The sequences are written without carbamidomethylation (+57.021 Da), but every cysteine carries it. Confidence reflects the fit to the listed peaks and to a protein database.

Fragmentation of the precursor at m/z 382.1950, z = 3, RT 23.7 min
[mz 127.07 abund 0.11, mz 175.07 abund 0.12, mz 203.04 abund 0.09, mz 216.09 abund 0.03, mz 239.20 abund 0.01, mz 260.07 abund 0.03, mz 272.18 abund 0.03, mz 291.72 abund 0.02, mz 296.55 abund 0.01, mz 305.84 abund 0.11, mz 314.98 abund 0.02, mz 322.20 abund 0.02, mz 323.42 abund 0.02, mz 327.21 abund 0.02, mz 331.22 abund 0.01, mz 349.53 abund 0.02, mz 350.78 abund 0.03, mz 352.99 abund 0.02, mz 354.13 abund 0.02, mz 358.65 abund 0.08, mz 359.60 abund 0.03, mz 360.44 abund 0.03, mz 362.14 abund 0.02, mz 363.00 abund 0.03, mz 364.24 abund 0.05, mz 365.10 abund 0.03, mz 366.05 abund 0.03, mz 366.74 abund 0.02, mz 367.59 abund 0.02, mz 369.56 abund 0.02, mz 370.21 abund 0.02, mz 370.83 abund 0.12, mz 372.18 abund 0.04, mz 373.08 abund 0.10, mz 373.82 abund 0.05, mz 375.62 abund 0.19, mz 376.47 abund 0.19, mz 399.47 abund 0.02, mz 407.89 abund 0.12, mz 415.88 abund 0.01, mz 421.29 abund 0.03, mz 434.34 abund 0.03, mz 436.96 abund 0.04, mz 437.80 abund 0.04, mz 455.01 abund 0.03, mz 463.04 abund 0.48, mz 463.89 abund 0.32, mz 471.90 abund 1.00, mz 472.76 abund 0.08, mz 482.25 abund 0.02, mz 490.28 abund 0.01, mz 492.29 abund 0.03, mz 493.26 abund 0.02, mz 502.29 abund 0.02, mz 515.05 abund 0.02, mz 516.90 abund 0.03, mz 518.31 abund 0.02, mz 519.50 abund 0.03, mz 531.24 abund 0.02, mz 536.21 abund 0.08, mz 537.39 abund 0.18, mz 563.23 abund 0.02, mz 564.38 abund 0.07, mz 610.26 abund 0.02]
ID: AMQNHAAVFR - 99%
Chemical formula: C49H77N17O13S | Calculated mass: 1143.5607 Da | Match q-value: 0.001 | Observed mass: 1143.563 Da | Residues whose order the peaks leave open: H5-A6
Ions assigned:
y1: 175.07
b2: 203.04
y2: 322.20
y6++: 350.78
y9+++: 358.65
parent-H2O+++: 376.47
y7++: 407.89
y3: 421.29
y8++: 471.90
y4: 492.29
y9++: 537.39

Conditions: Derived from Magallana gigas. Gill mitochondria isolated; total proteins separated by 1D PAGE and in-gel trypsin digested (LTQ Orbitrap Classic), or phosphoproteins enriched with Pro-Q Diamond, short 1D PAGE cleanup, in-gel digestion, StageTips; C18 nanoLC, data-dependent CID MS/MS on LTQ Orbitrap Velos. Recorded for this sample: material: gill mitochondria; extract: phosphoprotein-enriched mitochondrial proteins. Proteins were subjected to digestion with trypsin. The technique used to fragment the peptides was CID. Low-resolution MS/MS; allow 0.5 m/z on fragment masses.